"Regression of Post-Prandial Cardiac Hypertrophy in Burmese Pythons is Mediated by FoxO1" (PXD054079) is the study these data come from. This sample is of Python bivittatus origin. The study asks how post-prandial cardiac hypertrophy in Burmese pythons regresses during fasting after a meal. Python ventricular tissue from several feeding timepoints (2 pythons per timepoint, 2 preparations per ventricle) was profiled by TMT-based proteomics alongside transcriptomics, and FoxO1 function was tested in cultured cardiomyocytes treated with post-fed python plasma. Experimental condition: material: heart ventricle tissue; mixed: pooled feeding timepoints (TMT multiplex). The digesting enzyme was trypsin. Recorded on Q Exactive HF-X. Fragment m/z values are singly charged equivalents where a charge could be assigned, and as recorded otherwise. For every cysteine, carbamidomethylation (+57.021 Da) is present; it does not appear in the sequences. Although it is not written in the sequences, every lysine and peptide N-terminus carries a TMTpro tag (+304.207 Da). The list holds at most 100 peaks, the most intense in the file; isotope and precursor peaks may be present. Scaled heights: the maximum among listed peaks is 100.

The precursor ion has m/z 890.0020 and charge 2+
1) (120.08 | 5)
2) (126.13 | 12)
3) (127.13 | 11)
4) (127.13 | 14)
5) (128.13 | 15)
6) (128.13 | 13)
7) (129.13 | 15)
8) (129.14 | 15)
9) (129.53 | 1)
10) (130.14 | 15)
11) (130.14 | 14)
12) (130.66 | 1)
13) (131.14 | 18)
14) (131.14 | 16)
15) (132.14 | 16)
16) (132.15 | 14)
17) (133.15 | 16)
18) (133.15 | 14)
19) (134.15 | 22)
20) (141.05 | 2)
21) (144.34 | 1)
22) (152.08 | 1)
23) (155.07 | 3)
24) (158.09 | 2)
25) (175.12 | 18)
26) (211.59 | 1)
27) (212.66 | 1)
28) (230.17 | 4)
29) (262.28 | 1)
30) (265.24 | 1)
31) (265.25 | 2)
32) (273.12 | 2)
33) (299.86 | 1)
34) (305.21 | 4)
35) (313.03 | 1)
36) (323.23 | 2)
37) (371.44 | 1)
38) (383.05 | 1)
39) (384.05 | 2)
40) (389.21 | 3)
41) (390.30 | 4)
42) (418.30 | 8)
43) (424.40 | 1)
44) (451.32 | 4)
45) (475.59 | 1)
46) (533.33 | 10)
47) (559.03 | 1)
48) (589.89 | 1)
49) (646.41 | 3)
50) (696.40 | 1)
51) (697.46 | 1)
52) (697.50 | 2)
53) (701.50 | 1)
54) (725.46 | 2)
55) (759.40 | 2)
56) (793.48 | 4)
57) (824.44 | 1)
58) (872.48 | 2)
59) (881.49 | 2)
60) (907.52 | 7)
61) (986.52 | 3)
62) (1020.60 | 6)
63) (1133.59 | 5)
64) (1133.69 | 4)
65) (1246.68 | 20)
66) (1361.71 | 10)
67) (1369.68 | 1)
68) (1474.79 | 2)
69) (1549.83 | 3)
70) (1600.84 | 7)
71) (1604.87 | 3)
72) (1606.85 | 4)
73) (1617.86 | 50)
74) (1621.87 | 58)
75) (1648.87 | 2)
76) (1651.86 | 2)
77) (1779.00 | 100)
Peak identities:
- imm. F, 120.08
- reporter, 126.13
- reporter, 127.13
- reporter, 127.13
- reporter, 128.13
- reporter, 128.13
- reporter, 129.13
- reporter, 129.14
- reporter, 130.14
- reporter, 130.14
- reporter, 131.14
- reporter, 131.14
- reporter, 132.14
- reporter, 132.15
- reporter, 133.15
- reporter, 133.15
- reporter, 134.15
- y1-NH3, 158.09
- y1, 175.12
- y2-NH3, 273.12
- tag ion, 305.21
- y3, 389.21
- a1, 390.30
- b1, 418.30
- b2, 533.33
- b3, 646.41
- y6, 759.40
- b4, 793.48
- y7, 872.48
- p-NH3++, 881.49
- b5, 907.52
- y8, 986.52
- b6, 1020.60
- y9, 1133.59
- b7, 1133.69
- y10, 1246.68
- y11, 1361.71
- p, 1779.00
Best hit: IDLFNLLQEVDR (prob. 99%)
Modified residues: only the fixed ones | Chemical formula: C74[13C]7H132N18[15N]2O24 | Monoisotopic mass: 1777.9899 Da | Precursor mass error: -0.2 ppm | Intensity explained: 72% | Backbone bonds with an ion: 9 of 11 | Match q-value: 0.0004 | From protein: Regulator of microtubule dynamics protein 2 (RMDN2, A0A9F5N0B9) | Location: 185-196 | Taxon: Python bivittatus | Precursor neutral mass: 1777.989 Da | Residues whose order the peaks leave open: Q8-E9, V10-D11